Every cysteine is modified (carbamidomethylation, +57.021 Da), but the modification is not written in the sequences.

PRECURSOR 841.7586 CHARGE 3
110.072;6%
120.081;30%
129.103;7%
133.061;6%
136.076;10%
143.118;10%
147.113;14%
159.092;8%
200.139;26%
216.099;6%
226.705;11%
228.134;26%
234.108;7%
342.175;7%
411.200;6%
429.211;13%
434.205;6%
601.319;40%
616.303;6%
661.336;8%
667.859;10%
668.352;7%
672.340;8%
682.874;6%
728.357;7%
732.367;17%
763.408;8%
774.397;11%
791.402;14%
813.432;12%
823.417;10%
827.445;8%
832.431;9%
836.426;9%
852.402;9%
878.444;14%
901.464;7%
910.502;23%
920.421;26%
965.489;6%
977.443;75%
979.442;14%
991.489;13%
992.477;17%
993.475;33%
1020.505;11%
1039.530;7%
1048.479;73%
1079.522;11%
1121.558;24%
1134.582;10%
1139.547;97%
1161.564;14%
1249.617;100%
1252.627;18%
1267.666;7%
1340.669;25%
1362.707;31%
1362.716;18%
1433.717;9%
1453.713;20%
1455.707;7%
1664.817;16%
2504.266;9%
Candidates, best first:
1. GLGGLEGTHQALDLLAGGMMPEEVK - 0.90
Calculated mass: 2522.2509 Da; Mass error: +1.2 ppm; Explained intensity: 49%; Cleavages seen: 10 of 24; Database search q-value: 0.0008; Taxon: Homo sapiens; Precursor neutral mass: 2522.254 Da; Stretches of unproven order: G1-G3, G4-L12, G18-M20, P21-E23
Annotated peaks: 110.072 (imm. H); 129.103 (y(1)-18); 143.118 (a(2)); 147.113 (y(1)); 200.139 (a(3)); 228.134 (b(3)); 601.319 (y(5)); 616.303 (b(13)-18^2); 920.421 (y(8)); 977.443 (y(9)); 1048.479 (y(10)); 1134.582 (b(12)); 1139.547 (b(23)^2); 1161.564 (y(11)); 1249.617 (b(13)); 1362.707 (b(14))

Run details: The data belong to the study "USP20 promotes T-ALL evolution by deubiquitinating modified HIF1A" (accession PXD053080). Material from Homo sapiens was analysed. Conditions of this sample: material: cell lysate immunoprecipitate; genotype: USP20-Flag overexpression; treatment: anti-Flag (USP20-Flag) pull-down. Protein cleavage by trypsin. The data come from Orbitrap Exploris 480. Processing: isotope clusters collapsed and converted to charge 1; other peaks left as measured.